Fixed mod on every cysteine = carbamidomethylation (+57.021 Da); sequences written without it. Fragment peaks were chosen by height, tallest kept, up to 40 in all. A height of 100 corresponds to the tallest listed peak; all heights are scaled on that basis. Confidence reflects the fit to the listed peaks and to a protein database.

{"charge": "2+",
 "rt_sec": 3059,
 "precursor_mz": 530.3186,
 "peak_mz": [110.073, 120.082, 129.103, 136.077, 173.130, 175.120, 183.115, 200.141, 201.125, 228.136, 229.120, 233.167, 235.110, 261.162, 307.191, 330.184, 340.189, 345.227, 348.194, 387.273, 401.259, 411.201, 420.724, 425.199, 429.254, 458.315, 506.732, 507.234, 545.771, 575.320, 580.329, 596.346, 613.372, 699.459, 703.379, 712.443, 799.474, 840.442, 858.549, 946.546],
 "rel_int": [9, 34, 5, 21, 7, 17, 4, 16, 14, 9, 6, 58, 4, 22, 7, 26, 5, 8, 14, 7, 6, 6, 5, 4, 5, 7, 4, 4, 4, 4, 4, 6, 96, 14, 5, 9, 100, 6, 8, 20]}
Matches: {"IFSVPEIVR": "very high"}
Mods: none | Share of listed intensity explained: 70% | Cleavages seen: 6 of 8 | Precursor neutral mass: 1058.623 Da
Assigned peaks: 799.474 is y7, 613.372 is y5, 233.167 is a2, 120.082 is immonium F, 330.184 is b3-H2O, 261.162 is b2, 946.546 is y8, 175.120 is y1, 348.194 is b3, 712.443 is y6, 307.191 is y5^2, 387.273 is y3, 596.346 is y5-NH3, 340.189 is internal-PEI, 429.254 is b4-H2O, 235.110 is internal-FS

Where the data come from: Sample origin: Homo sapiens. Dissociation method: HCD.